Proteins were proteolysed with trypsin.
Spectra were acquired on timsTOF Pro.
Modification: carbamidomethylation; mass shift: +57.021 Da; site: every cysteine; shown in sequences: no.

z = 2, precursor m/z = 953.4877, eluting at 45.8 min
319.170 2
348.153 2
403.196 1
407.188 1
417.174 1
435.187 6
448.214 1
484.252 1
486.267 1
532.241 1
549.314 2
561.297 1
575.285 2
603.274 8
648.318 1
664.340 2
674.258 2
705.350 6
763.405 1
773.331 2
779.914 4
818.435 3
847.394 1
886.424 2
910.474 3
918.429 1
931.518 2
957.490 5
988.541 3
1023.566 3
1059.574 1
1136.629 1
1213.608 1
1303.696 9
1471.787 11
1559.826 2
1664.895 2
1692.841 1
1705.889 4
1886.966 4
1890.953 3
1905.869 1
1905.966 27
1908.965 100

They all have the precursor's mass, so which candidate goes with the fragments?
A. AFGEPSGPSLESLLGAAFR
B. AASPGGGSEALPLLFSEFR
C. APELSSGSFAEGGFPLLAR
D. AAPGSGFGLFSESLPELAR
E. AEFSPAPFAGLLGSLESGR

Answer E: AEFSPAPFAGLLGSLESGR. b and y ions that find a matching peak: 0 for A, 0 for B, 0 for C, 0 for D and 18 for E.

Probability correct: 0.99
Annotated peaks: 319.170 y3; 348.153 b3; 403.196 internal FSPA; 417.174 b4-18; 435.187 b4; 448.214 y4; 484.252 internal PAPFA; 486.267 internal PFAGL; 532.241 b5; 561.297 y5; 575.285 a6; 603.274 b6; 705.350 y7; 779.914 y16^2; 818.435 y8; 847.394 b8; 918.429 b9; 931.518 y9; 988.541 y10; 1059.574 y11; 1303.696 y13; 1471.787 y15; 1705.889 y17; 1905.966 p